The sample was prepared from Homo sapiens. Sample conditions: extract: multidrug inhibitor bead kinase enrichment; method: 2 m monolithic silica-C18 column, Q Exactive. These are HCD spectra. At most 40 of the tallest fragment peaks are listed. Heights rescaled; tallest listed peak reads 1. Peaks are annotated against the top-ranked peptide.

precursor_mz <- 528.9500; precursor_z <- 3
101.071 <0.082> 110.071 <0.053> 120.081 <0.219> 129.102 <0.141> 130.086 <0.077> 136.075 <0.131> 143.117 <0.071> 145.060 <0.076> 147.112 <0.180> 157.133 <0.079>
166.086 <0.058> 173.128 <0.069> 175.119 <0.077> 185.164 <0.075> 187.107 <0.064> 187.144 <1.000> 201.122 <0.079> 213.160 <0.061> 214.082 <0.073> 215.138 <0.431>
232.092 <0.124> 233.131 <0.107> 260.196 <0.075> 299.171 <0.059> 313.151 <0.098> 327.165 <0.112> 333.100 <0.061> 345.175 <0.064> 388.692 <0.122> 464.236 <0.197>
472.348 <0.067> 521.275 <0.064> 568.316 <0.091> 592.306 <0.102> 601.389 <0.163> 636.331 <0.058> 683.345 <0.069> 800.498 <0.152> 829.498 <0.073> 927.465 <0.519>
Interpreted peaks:
  147.112 y1
  260.196 y2
  568.316 y5
  683.345 y6
  927.465 y8
  464.236 y8++
  215.138 b2
  129.102 y1-H2O
  130.086 y1-NH3
  187.144 a2
  145.060 int. SG
  173.128 int. SL-CO
  185.164 int. LV-CO
  187.107 int. VS
  201.122 int. SL
  213.160 int. LV
  214.082 int. SGS-H2O
  232.092 int. SGS
  345.175 int. SGSL
  110.071 imm(H)
  120.081 imm(F)
Likeliest peptide: TLVSGSLPFDGHNLK - 0.99
Mods: none
Calculated monoisotopic mass: 1583.8308 Da
Error: -1.6 ppm
Taxon: Homo sapiens
Neutral mass: 1583.828 Da
Order not fixed by the main ion series: T1-L2, V3-L7, P8-F9, G11-N13